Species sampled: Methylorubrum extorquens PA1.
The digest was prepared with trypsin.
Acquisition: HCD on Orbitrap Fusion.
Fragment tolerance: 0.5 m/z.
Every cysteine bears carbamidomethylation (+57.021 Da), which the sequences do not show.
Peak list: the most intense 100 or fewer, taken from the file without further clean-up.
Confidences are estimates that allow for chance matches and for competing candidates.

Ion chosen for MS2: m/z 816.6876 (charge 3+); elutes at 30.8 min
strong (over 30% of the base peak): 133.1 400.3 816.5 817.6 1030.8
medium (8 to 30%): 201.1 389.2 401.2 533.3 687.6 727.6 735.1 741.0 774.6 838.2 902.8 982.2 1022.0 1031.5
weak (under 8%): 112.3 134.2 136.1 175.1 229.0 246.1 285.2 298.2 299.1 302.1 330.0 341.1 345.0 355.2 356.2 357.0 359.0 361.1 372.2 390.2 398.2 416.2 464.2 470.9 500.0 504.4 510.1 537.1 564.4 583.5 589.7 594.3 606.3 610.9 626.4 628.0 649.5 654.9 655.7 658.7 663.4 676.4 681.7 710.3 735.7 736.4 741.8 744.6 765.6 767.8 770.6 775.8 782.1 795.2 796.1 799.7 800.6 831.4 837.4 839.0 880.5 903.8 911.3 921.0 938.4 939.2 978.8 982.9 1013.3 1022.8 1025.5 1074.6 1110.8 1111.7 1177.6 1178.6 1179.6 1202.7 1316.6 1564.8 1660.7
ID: DICPSAMGYHNQGHDSYDPKR (prob. 99%)
PTMs: only the fixed ones; Elemental formula: C102H150N32O35S2; Error: +1.1 ppm; Backbone bonds with an ion: 14 of 20; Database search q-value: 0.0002
Peak assignments:
- 175.1: y_1+
- 400.3: y_3+
- 765.6: y_6+
- 880.5: y_7+
- 1074.6: y_9+
- 1202.7: y_10+
- 1316.6: y_11+
- 658.7: y_11++
- 727.6: y_12++
- 837.4: y_14++
- 902.8: y_15++
- 938.4: y_16++
- 982.2: y_17++
- 1030.8: y_18++
- 741.0: y_19+++
- 229.0: b_2+
- 389.2: b_3+
- 285.2: y_2-H2O+
- 201.1: a_2+
- 361.1: a_3+
- 687.6: y_18+++ or b_12++
- 735.1: y_19-NH3+++ or y_19-H2O+++
- 136.1: immonium Y
- 390.2: b_3+ isotope
- 401.2: y_3+ isotope